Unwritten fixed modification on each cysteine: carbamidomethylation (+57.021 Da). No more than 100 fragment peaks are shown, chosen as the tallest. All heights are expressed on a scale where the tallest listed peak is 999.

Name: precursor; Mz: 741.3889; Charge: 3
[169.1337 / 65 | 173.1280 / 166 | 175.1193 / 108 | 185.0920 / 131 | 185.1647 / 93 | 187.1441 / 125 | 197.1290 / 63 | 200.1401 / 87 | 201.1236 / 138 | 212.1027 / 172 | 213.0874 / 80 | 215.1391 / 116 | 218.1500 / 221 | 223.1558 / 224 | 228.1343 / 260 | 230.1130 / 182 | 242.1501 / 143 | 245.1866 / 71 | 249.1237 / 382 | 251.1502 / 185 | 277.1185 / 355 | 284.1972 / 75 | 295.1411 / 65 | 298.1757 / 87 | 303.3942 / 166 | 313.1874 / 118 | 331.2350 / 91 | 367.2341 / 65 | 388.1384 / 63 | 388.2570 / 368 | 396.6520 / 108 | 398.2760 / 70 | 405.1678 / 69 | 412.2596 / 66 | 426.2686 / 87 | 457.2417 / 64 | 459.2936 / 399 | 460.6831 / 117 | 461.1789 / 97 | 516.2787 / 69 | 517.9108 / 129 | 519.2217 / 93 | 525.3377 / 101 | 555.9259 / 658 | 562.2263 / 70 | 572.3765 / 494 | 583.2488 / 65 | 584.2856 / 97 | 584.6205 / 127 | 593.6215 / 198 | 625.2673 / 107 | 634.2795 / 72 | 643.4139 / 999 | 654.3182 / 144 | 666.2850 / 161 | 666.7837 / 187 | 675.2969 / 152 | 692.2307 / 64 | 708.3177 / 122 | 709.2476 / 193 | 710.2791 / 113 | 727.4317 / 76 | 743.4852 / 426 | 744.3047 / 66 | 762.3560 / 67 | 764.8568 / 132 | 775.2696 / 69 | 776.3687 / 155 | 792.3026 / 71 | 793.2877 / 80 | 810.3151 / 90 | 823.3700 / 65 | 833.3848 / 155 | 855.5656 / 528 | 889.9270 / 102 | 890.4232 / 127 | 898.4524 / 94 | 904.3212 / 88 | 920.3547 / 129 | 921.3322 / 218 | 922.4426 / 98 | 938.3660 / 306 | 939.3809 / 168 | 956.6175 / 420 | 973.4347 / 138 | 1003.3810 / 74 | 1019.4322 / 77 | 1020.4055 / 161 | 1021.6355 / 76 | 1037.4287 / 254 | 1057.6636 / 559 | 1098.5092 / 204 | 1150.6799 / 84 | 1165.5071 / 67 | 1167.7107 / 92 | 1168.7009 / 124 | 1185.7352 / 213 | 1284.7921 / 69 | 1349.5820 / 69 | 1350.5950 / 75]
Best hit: FENGNM(ox)TQVQTTLVALAGLAK [very strong, 99%]
Molecular formula: C96H160N26O32S; Mass error: +1.6 ppm; Protein's organism: Homo sapiens; Observed mass: 2221.145 Da; Specificity: one end was not made by the enzyme
Identified fragments: 218.1500 [y2+], 331.2350 [y3+], 388.2570 [y4+], 459.2936 [y5+], 572.3765 [y6+], 643.4139 [y7+], 855.5656 [y9+], 956.6175 [y10+], 1057.6636 [y11+], 1185.7352 [y12+], 1284.7921 [y13+], 277.1185 [b2+], 562.2263 [b5+], 810.3151 [b7+], 938.3660 [b8+], 1037.4287 [b9+], 1165.5071 [b10+], 200.1401 [y2-H2O+], 201.1236 [y2-NH3+], 1167.7107 [y12-H2O+], 1168.7009 [y12-NH3+], 692.2307 [b6-NH3+], 792.3026 [b7-H2O+], 793.2877 [b7-NH3+], 920.3547 [b8-H2O+], 921.3322 [b8-NH3+], 973.4347 [b9-CH4SO+], 1019.4322 [b9-H2O+], 1020.4055 [b9-NH3+], 1349.5820 [b12-H2O+], 249.1237 [a2+], 187.1441 [int TL-CO], 197.1290 [int TL-H2O], 212.1027 [int TQ-H2O], 215.1391 [int TL], 228.1343 [int QV], 230.1130 [int TQ], 242.1501 [int LAG], 284.1972 [int LVA], 313.1874 [int ALAG], 457.2417 [int TQVQ], 1350.5950 [b12-H2O+ M+1]

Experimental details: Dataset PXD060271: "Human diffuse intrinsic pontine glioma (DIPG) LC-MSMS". The analysed material came from Homo sapiens. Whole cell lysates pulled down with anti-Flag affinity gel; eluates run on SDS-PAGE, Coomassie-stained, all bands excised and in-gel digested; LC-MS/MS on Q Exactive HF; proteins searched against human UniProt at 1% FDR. Recorded for this sample: material: cells; extract: anti-Flag immunoprecipitation. The protease here was trypsin. Mass spectrometer: Q Exactive HF. Fragmentation method: HCD.